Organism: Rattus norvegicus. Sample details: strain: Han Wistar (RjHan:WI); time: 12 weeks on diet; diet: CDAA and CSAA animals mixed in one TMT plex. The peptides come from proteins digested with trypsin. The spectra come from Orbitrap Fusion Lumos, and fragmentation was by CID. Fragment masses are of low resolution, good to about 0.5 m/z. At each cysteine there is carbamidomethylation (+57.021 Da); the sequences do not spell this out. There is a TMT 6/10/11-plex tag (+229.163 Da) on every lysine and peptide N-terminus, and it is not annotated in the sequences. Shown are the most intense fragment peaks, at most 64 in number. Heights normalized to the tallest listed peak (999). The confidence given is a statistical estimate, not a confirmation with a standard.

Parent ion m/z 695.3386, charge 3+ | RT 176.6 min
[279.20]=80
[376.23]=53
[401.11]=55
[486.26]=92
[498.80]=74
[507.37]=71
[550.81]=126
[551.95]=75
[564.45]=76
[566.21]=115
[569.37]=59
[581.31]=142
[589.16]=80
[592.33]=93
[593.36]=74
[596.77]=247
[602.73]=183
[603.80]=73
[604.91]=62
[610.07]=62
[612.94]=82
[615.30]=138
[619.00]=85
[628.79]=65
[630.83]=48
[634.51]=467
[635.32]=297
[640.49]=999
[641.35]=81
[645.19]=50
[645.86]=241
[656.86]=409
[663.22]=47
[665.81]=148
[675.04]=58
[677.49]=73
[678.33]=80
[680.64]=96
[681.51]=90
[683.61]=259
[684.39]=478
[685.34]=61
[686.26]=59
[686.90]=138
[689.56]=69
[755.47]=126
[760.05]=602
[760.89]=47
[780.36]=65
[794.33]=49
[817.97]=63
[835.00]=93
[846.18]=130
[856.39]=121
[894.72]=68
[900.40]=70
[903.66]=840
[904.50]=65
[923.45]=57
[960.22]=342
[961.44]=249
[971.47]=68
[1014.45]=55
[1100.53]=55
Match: YTSCDTGFKDGDLF, 0.99
Mods: only the fixed ones | Monoisotopic mass: 2082.9974 Da | Error: -1.6 ppm | Backbone bonds with an ion: 8 of 13 | Protein: Cytosolic purine 5'-nucleotidase (Nt5c2, D3ZMY7) | Position in protein: 178-191 | Observed mass: 2082.994 Da | Specificity: one end was not made by the enzyme
Interpreted peaks:
279.20 → y2
566.21 → y5
923.45 → y6
564.45 → y8(2+)
615.30 → y9(2+)
856.39 → b5
1014.45 → b7
760.05 → b9(2+)
846.18 → b11(2+)
903.66 → b12(2+)
960.22 → b13(2+)
376.23 → y3-18
581.31 → b3 or b8(2+)